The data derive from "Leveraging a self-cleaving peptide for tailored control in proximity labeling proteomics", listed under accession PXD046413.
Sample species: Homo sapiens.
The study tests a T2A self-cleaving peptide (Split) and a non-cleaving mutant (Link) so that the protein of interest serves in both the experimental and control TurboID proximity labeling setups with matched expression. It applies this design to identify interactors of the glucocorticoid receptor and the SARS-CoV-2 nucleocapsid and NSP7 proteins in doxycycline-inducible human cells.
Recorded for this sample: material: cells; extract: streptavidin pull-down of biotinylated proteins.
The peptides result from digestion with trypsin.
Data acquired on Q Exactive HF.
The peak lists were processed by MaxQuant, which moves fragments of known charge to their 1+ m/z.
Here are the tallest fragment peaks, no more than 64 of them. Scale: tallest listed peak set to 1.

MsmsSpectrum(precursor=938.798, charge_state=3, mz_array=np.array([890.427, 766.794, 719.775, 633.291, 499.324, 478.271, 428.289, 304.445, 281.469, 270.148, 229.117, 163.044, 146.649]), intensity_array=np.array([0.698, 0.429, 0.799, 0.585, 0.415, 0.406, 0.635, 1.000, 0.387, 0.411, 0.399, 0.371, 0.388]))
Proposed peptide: VTRMEEAQPEM(ox)GPDVLVQTMGAPALK
Match probability: 0.20
Alternatives: VTRM(ox)EEAQPEMGPDVLVQTMGAPALK (0.20); VTRMEEAQPEMGPDVLVQTM(ox)GAPALK (0.15); none of these (0.45)
Measured neutral mass: 2813.372 Da
Fragment assignments, assuming the first: [(428.289, "y4"), (499.324, "y5 +A")]